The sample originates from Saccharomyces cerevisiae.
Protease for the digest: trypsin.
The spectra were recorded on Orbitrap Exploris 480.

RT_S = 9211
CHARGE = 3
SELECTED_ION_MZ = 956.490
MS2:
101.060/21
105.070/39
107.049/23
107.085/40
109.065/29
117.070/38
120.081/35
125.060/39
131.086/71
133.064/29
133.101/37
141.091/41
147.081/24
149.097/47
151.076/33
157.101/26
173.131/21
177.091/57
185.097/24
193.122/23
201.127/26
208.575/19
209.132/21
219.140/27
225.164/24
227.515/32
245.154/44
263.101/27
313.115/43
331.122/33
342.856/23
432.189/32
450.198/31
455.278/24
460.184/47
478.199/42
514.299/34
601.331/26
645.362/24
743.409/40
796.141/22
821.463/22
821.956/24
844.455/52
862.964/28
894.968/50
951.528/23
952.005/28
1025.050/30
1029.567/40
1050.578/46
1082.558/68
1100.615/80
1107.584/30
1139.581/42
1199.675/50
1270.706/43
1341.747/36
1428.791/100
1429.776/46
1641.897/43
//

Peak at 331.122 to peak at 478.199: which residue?
Observed difference: 147.077. Matching residue: phenylalanine (F). Residue mass: 147.068.

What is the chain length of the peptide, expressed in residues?
Peptide length = 27 residues.

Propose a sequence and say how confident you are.
ESNFLIDFLM[+15.9949]GGVSAAVAK[+57.0215]TAASPIER
Confidence: 0.90

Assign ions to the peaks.
  514.299 y4
  601.331 y5
  743.409 y7
  844.455 y8
  1029.567 y9
  1100.615 y10
  1199.675 y11
  1270.706 y12
  1341.747 y13
  1428.791 y14
  1641.897 y17
  821.463 y17++
  894.968 y18++
  951.528 y19++
  1025.050 y20++
  1082.558 y21++
  331.122 b3
  478.199 b4
  862.964 y18-CH4SO++
  313.115 b3-H2O
  460.184 b4-H2O
  450.198 a4
  263.101 int(DF)
  120.081 imm(F)

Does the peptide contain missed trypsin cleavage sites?
Zero missed sites.

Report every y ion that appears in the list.
y4, y5, y7, y8, y9, y10, y11, y12, y13, y14, y17, y18, y19, y20 and y21.